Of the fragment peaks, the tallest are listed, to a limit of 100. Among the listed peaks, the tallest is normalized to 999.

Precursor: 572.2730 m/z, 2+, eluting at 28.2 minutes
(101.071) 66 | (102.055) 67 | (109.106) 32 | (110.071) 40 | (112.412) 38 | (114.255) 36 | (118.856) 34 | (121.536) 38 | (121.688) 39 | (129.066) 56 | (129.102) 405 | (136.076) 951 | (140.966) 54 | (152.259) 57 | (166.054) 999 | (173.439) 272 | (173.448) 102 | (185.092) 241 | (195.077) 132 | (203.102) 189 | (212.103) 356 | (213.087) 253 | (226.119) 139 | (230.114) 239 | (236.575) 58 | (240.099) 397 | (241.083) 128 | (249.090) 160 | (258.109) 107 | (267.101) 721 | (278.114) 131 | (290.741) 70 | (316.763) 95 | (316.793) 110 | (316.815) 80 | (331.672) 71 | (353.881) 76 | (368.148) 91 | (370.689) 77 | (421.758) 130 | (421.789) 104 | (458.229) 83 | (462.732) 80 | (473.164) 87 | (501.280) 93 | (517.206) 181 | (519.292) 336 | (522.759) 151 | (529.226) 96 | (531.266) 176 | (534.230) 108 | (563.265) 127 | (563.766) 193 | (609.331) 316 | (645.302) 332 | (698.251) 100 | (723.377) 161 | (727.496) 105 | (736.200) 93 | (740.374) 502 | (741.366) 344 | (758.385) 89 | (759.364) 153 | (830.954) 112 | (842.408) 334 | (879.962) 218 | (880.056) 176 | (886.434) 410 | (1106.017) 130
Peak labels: 166.054 y1 | 136.076 Imm-Y | 267.101 y2 | 886.434 y7 | 240.099 b2-18 | 519.292 internal-YNKL | 645.302 b5-18 | 609.331 y5 | 230.114 a2 | 563.766 precursor-17^2 | 203.102 y2-64 | 517.206 b4-18 | 723.377 y6 | 249.090 y2-18 | 759.364 b6-17 | 278.114 internal-YN | 241.083 b2-17 | 563.265 precursor-18^2 | 258.109 b2 | 368.148 y3 | 758.385 b6-18 | 102.055 Imm-E | 101.071 a1
Proposed sequence: QEYNKLTTM[Oxidation] - almost certain
PTMs: oxidation on M9
Chemical formula: C48H78N12O18S
Bonds covered: 6 of 8
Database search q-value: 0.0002
From protein: Centrosomal protein of 57 kDa (CEP57, Q86XR8)
Taxon: Homo sapiens
Neutral mass: 1142.531 Da
Stretches of unproven order: Q1-E2, K5-L6

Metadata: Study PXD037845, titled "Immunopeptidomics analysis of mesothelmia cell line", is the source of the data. The material is from Homo sapiens. Proteolytic digestion was not part of the sample preparation. Tandem mass spectra were obtained on Orbitrap Fusion.